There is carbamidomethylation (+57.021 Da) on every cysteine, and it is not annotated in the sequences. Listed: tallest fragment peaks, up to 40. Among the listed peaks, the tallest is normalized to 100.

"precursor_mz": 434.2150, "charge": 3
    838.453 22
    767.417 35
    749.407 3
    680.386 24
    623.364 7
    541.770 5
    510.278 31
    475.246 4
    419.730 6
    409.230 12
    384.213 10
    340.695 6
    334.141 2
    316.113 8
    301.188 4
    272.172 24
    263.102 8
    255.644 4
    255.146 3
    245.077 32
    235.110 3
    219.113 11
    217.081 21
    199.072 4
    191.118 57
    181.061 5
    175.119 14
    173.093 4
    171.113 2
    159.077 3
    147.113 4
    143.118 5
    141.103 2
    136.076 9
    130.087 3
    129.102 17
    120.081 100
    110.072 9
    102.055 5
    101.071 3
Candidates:
1. AFDEASGITHPR (very strong, 99%)
Formula: C56H85N17O19
Calculated monoisotopic mass: 1299.6208 Da
Explained intensity: 90%
Bond coverage: 10 of 11
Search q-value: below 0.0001
Fragment assignments: Imm-E at 102.06, Imm-H at 110.07, Imm-F at 120.08, int. GI-CO at 143.12, int. AS at 159.08, int. GI at 171.11, y(1) at 175.12, a(2) at 191.12, int. DE-CO at 217.08, b(2) at 219.11, int. FD-CO at 235.11, int. DE at 245.08, y(2)-NH3 at 255.15, y(4)^2+ at 255.64, int. FD at 263.10, y(2) at 272.17, int. DEA at 316.11, b(3) at 334.14, y(6)^2+ at 340.70, y(7)^2+ at 384.21, y(3) at 409.23, y(8)^2+ at 419.73, y(9)-H2O^2+ at 475.25, y(4) at 510.28, y(10)^2+ at 541.77, y(5) at 623.36, y(6) at 680.39, y(7)-H2O at 749.41, y(7) at 767.42, y(8) at 838.45

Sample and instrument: Material from Burkholderia sp. H5.7(2011) was analysed. Sample details: strain: SRS-46; genome: SAMN08567954; material: cells; treatment: uranyl nitrate; dose: 1000 µM uranium; time: 1 day; medium: 4 M medium with 0.04% yeast extract. enzyme=trypsin. Data were collected on Q Exactive.